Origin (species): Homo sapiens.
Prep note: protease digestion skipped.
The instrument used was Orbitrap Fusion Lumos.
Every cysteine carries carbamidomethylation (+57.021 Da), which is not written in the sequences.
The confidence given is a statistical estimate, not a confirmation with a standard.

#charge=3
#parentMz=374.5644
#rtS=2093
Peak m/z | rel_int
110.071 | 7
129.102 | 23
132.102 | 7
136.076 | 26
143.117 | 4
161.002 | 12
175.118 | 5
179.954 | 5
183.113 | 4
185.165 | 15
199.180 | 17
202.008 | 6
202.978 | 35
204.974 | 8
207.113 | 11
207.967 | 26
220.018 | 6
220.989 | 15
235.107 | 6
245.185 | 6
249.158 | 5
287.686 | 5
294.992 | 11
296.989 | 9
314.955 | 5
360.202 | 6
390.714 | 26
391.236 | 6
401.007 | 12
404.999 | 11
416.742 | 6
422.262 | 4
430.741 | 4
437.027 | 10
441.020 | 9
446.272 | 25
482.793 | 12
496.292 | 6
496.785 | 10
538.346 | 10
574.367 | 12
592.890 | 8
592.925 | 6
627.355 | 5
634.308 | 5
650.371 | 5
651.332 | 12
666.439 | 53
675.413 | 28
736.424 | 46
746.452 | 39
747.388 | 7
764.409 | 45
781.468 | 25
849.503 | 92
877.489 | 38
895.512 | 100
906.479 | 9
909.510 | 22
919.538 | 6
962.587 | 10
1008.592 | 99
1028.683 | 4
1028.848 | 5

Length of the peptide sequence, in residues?
The peptide is 9 residues long.

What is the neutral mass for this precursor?
1120.671 Da, from (m/z − 1.00728) × 3.

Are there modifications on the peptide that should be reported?
No modifications to list.

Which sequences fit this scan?
ILNDKRHIL (0.99)

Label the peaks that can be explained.
m/z 110.071: imm H
m/z 132.102: y1+
m/z 199.180: a2+
m/z 245.185: y2+
m/z 391.236: y6++
m/z 422.262: internal KRH
m/z 430.741: b7-NH3++
m/z 538.346: y4+
m/z 666.439: y5+
m/z 781.468: y6+
m/z 895.512: y7+
m/z 1008.592: y8+

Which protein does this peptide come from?
WD repeat-containing protein 48 (WDR48, Q8TAF3), residues 368 to 376.

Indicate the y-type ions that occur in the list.
y1, y2, y4, y5, y6, y7 and y8.

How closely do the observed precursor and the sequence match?
theoretical_mz=374.5645; error=-0.3 ppm.